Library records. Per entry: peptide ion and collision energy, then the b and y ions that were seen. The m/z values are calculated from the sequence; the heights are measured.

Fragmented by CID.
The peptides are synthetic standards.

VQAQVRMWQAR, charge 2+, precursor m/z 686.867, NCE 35
```text
* 228.134 = 0.44 [b2]
* 246.156 = 0.14 [y2]
* 299.171 = 0.35 [b3]
* 341.703 = 0.02 [b6^2]
* 374.215 = 0.21 [y3]
* 407.224 = 0.05 [b7^2]
* 424.221 = 0.07 [y6^2]
* 427.230 = 0.33 [b4]
* 473.756 = 0.09 [y7^2]
* 500.263 = 0.09 [b8^2]
* 526.298 = 0.21 [b5]
* 537.785 = 0.12 [y8^2]
* 560.294 = 0.67 [y4]
* 564.293 = 0.23 [b9^2]
* 573.303 = 0.37 [y9^2]
* 599.811 = 0.19 [b10^2]
* 637.333 = 0.23 [y10^2]
* 682.399 = 0.07 [b6]
* 691.334 = 0.37 [y5]
* 813.440 = 0.42 [b7]
* 847.436 = 0.07 [y6]
* 946.504 = 0.07 [y7]
* 999.519 = 0.47 [b8]
* 1127.578 = 0.53 [b9]
* 1145.600 = 0.05 [y9]
* 1198.615 = 1.00 [b10]
```

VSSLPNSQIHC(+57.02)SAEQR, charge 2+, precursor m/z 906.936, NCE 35
```text
* 303.178 = 0.06 [y2]
* 432.220 = 0.03 [y3]
* 503.257 = 0.03 [y4]
* 590.289 = 0.13 [y5]
* 608.280 = 0.02 [y10^2]
* 665.302 = 0.01 [y11^2]
* 713.828 = 1.00 [y12^2]
* 750.320 = 0.30 [y6]
* 770.370 = 0.17 [y13^2]
* 813.410 = 0.15 [b8]
* 857.402 = 0.09 [y15^2]
* 887.379 = 0.49 [y7]
* 926.494 = 0.02 [b9]
* 1000.463 = 0.22 [y8]
* 1063.553 = 0.19 [b10]
* 1128.521 = 0.07 [y9]
* 1215.553 = 0.11 [y10]
* 1223.584 = 0.08 [b11]
* 1310.616 = 0.03 [b12]
* 1329.596 = 0.04 [y11]
* 1381.653 = 0.04 [b13]
* 1426.649 = 0.51 [y12]
* 1510.695 = 0.10 [b14]
* 1638.754 = 0.04 [b15]
```

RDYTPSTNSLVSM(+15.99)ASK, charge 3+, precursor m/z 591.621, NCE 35
```text
* 226.612 = 0.03 [y4^2]
* 234.145 = 0.05 [y2]
* 305.182 = 0.06 [y3]
* 317.153 = 0.03 [b5^2]
* 319.663 = 0.04 [y6^2]
* 360.669 = 0.03 [b6^2]
* 376.205 = 0.05 [y7^2]
* 411.193 = 0.04 [b7^2]
* 419.721 = 0.05 [y8^2]
* 435.199 = 0.03 [b3]
* 452.217 = 0.18 [y4]
* 468.215 = 0.12 [b8^2]
* 476.742 = 0.08 [y9^2]
* 511.731 = 0.54 [b9^2]
* 527.266 = 0.12 [y10^2]
* 536.246 = 0.22 [b4]
* 539.249 = 0.77 [y5]
* 568.273 = 0.67 [b10^2]
* 570.782 = 0.28 [y11^2]
* 617.807 = 0.35 [b11^2]
* 619.308 = 0.10 [y12^2]
* 638.318 = 1.00 [y6]
* 661.323 = 0.18 [b12^2]
* 669.832 = 0.06 [y13^2]
* 720.331 = 0.15 [b6]
* 734.840 = 0.09 [b13^2]
* 751.402 = 0.29 [y7]
* 770.359 = 0.36 [b14^2]
* 808.877 = 0.01 [y15^2]
* 813.875 = 0.54 [b15^2]
* 821.379 = 0.09 [b7]
* 838.434 = 0.15 [y8]
* 935.422 = 0.09 [b8]
* 952.477 = 0.04 [y9]
* 1022.454 = 0.08 [b9]
* 1135.538 = 0.03 [b10]
```

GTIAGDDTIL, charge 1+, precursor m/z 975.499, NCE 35
```text
* 515.246 = 0.04 [b6]
* 630.273 = 0.06 [b7]
* 633.309 = 0.02 [y6]
* 704.346 = 0.12 [y7]
* 731.321 = 0.23 [b8]
* 817.430 = 0.06 [y8]
* 844.405 = 1.00 [b9]
```

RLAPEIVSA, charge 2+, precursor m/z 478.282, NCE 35
```text
* 177.087 = 0.23 [y2]
* 276.155 = 0.07 [y3]
* 341.230 = 0.09 [b3]
* 389.239 = 0.02 [y4]
* 390.242 = 0.48 [b7^2]
* 433.758 = 1.00 [b8^2]
* 567.325 = 0.03 [b5]
* 615.335 = 0.04 [y6]
* 680.409 = 0.25 [b6]
* 779.477 = 0.66 [b7]
```

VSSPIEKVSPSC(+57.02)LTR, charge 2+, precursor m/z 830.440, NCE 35
```text
* 371.193 = 0.02 [b4]
* 389.251 = 0.03 [y3]
* 420.745 = 0.01 [b8^2]
* 484.277 = 0.03 [b5]
* 524.284 = 0.04 [y9^2]
* 549.281 = 0.09 [y4]
* 556.303 = 0.02 [b11^2]
* 588.806 = 0.04 [y10^2]
* 613.319 = 0.08 [b6]
* 636.313 = 0.07 [y5]
* 645.348 = 0.02 [y11^2]
* 692.861 = 0.02 [b13^2]
* 693.874 = 0.82 [y12^2]
* 733.366 = 0.55 [y6]
* 737.390 = 0.30 [y13^2]
* 741.414 = 0.16 [b7]
* 743.385 = 0.03 [b14^2]
* 780.906 = 0.18 [y14^2]
* 820.398 = 1.00 [y7]
* 840.483 = 0.22 [b8]
* 919.467 = 0.80 [y8]
* 927.515 = 0.19 [b9]
* 1047.562 = 0.48 [y9]
* 1111.599 = 0.02 [b11]
* 1176.604 = 0.26 [y10]
* 1271.630 = 0.02 [b12]
* 1289.688 = 0.03 [y11]
* 1384.714 = 0.02 [b13]
* 1386.741 = 0.05 [y12]
* 1485.762 = 0.03 [b14]
```

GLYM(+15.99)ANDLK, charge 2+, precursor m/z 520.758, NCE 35
```text
* 171.113 = 0.03 [b2]
* 245.137 = 0.01 [y4^2]
* 260.197 = 0.13 [y2]
* 334.176 = 0.07 [b3]
* 375.224 = 0.07 [y3]
* 435.705 = 1.00 [y7^2]
* 481.212 = 0.09 [b4]
* 489.267 = 0.14 [y4]
* 492.247 = 0.05 [y8^2]
* 552.249 = 0.06 [b5]
* 560.304 = 0.18 [y5]
* 666.292 = 0.04 [b6]
* 707.339 = 0.35 [y6]
* 781.319 = 0.09 [b7]
* 870.403 = 0.23 [y7]
* 894.403 = 0.04 [b8]
```

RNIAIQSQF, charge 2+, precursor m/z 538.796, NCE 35
```text
* 166.086 = 0.07 [y1]
* 228.140 = 0.02 [b4^2]
* 271.151 = 0.06 [b2]
* 284.682 = 0.03 [b5^2]
* 294.145 = 0.08 [y2]
* 348.711 = 0.14 [b6^2]
* 381.177 = 0.29 [y3]
* 384.235 = 0.14 [b3]
* 392.227 = 0.19 [b7^2]
* 455.272 = 0.30 [b4]
* 456.257 = 0.47 [b8^2]
* 509.235 = 0.62 [y4]
* 568.357 = 1.00 [b5]
* 622.320 = 0.11 [y5]
* 693.357 = 0.06 [y6]
* 696.415 = 0.75 [b6]
* 783.447 = 0.20 [b7]
* 806.441 = 0.02 [y7]
* 911.506 = 0.20 [b8]
```